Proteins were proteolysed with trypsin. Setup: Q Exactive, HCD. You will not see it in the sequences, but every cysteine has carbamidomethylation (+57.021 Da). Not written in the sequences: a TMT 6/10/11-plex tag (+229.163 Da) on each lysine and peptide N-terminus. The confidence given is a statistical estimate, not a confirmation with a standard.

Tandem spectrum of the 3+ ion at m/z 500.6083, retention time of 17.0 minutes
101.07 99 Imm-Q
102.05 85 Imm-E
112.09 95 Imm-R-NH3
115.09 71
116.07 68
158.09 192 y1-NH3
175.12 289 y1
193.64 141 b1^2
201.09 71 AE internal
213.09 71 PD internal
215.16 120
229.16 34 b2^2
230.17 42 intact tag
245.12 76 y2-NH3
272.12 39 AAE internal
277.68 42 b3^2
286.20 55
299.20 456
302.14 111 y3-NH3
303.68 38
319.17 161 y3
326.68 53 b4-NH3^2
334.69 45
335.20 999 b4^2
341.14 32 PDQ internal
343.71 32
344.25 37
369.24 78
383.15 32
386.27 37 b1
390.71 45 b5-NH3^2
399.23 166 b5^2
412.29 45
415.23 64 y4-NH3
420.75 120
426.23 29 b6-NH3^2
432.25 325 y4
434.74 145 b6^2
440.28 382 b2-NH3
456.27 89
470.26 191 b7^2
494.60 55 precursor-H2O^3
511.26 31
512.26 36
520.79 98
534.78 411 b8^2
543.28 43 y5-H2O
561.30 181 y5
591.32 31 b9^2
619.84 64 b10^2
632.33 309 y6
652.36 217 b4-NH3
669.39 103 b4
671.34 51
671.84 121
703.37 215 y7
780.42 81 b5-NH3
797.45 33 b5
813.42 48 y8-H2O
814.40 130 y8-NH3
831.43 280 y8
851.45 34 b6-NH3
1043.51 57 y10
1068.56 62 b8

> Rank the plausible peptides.
RAPDQAAEIGSR (confident)

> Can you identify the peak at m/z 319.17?
The ion y3 accounts for m/z 319.17: the last 3 residues (GSR), charge 1+.

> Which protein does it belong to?
Mitochondrial import inner membrane translocase subunit TIM50 (TIMM50, Q3ZCQ8), residues 32 to 43.

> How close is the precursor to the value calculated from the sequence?
m/z (calc) = 500.6091; error = -1.6 ppm.

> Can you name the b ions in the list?
b1, b2, b3, b4, b5, b6, b7, b8, b9 and b10.